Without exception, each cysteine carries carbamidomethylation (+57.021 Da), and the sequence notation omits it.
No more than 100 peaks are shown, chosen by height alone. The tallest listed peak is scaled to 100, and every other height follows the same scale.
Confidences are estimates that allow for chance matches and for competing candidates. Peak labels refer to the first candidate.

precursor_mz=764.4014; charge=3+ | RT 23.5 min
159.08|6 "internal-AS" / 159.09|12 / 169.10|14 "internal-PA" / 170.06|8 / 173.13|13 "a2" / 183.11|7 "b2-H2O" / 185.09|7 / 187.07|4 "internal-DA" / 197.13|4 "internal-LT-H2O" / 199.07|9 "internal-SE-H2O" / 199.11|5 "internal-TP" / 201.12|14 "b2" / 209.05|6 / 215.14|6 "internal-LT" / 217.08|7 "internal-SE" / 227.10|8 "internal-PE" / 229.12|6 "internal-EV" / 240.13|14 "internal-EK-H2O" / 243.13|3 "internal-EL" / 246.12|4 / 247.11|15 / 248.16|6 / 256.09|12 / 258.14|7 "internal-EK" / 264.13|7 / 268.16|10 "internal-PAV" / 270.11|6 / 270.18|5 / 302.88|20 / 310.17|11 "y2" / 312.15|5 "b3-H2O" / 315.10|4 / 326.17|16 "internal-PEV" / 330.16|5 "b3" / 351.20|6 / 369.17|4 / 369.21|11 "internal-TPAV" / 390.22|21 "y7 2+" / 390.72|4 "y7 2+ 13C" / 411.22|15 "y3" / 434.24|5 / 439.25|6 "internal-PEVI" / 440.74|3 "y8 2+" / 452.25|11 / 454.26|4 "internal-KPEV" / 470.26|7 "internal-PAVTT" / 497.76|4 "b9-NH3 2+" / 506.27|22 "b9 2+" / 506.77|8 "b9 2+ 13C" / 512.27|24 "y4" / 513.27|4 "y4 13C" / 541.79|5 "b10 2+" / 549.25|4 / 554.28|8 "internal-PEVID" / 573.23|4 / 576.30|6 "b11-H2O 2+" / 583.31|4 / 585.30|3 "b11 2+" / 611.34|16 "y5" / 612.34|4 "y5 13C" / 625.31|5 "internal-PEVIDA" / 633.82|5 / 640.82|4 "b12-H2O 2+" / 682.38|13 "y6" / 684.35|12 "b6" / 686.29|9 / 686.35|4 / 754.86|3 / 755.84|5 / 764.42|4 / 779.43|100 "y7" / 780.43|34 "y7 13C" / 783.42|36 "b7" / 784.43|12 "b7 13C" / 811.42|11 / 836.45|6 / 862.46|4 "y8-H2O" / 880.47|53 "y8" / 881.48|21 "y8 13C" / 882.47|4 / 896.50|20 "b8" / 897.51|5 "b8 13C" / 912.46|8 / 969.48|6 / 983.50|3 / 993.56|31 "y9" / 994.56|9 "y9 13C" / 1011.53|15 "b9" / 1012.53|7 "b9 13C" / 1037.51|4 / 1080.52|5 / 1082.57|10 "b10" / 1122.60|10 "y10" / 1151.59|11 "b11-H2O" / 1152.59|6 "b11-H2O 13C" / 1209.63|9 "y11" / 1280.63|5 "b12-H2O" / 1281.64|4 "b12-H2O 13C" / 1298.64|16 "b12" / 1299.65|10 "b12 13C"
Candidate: VTEKPEVIDASELTPAVTTYK
Est. probability: 0.99
Modified residues: none
Formula: C102H167N23O36
Intensity explained: 78%
Source protein: Immunoglobulin G-binding protein G (spg, P06654)
Position in protein: 280-300
Species: Streptococcus sp.
Residues whose order the peaks leave open: V1-T2, K4-E6, Y20-K21

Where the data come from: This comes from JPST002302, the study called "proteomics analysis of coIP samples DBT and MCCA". The sample under study is from Mus musculus. Recorded for this sample: genotype: wild type; treatment: anti-DBT antibody pull-down. Enzyme: trypsin. How were the spectra acquired? On Q Exactive, using HCD.